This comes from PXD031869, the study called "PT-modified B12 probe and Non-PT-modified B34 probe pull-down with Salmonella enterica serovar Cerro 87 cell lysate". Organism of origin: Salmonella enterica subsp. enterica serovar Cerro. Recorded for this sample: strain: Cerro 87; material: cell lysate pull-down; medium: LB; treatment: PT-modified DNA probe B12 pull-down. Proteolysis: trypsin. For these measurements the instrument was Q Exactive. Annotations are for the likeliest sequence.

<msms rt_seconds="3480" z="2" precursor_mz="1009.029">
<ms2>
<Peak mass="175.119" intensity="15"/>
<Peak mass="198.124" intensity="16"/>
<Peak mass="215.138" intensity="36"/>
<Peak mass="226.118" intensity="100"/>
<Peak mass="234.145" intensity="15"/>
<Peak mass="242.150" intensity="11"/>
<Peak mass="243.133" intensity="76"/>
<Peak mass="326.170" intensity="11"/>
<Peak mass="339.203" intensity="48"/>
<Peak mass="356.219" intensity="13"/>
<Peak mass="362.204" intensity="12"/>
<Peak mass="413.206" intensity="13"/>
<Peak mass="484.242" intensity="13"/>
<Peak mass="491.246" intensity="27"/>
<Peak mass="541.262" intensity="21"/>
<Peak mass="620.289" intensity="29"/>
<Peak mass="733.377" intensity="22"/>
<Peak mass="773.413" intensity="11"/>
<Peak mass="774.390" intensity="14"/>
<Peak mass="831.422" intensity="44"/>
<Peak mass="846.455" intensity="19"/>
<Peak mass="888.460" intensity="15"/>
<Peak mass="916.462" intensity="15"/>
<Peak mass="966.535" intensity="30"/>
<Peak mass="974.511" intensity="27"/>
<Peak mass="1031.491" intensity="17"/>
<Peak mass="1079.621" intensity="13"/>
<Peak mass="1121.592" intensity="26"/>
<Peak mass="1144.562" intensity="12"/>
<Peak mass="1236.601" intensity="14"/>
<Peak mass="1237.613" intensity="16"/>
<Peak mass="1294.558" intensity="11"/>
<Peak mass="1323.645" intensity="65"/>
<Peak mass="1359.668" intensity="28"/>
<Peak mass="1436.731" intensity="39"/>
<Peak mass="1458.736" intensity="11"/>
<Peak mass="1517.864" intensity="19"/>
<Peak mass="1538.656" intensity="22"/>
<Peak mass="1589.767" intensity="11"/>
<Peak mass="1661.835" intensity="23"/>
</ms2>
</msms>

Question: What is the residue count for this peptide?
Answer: 18 residues.

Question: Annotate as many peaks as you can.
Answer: 226.118 = int(PQ), 243.133 = b2, 1323.645 = y12, 339.203 = int(LPQ), 831.422 = y15²⁺, 1436.731 = y13, 215.138 = a2, 620.289 = y5, 974.511 = y9, 491.246 = y4, 1121.592 = y10, 1661.835 = y15, 733.377 = y6, 541.262 = int(PQLSD), 846.455 = y7, 1237.613 = y11 iso1, 198.124 = int(PQ-CO), 234.145 = y2, 1236.601 = y11, 774.390 = y14-NH3²⁺, 356.219 = b3, 362.204 = y3, 242.150 = int(QL)

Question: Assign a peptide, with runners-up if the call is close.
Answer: LELPQLSDFGALLEEQSK (prob. 99%)

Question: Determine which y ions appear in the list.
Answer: y2, y3, y4, y5, y6, y7, y9, y10, y11, y12, y13 and y15.

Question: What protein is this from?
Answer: Pyruvate dehydrogenase E1 component (aceE, A0A2T9Q7U7), residues 474 to 491 (other genes whose proteins hold it: 2).

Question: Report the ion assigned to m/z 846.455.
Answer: The peak at m/z 846.455 belongs to y7, i.e. the last 7 residues (LLEEQSK), charge 1+.

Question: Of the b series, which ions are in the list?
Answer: b2 and b3.